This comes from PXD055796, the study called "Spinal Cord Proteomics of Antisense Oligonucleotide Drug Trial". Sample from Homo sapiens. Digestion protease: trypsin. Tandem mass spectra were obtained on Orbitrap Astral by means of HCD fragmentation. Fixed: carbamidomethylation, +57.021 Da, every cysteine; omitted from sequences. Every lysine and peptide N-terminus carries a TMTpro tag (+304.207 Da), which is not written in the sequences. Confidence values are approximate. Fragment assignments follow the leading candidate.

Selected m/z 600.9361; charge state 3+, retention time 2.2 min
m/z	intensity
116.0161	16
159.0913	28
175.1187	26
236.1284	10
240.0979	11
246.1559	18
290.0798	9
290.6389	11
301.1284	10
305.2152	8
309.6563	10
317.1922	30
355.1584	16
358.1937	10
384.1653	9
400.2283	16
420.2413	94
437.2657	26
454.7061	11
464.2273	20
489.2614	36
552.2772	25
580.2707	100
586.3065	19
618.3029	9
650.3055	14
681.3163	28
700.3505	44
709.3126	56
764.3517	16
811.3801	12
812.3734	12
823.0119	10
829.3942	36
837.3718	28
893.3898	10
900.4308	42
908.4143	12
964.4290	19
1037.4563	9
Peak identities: 175.12 y1 +R, 246.16 y2 +A, 317.19 y3 +A, 464.23 y4 +M[Oxidation], 650.31 y5 +W, 764.35 y6 +N, 893.39 y7 +E, 964.43 y8 +A, 420.24 b1 +D, 580.27 b2 +C, 709.31 b3 +E, 837.37 b4 +Q, 908.41 b5 +A, 1037.46 b6 +E, 400.23 y4-CH4SO, 586.31 y5-CH4SO, 700.35 y6-CH4SO, 829.39 y7-CH4SO, 900.43 y8-CH4SO, 552.28 a2, 681.32 a3, 290.08 internal-CE, 301.13 internal-NW, 159.09 immonium W, 305.22 tag ion
Call: DCEQAENWM[Oxidation]AAR
Match confidence: 0.99
Modified residues: oxidation on M9; Monoisotopic mass: 1799.7892 Da; Error: -1.5 ppm; Taxon: Homo sapiens; Order not fixed by the main ion series: none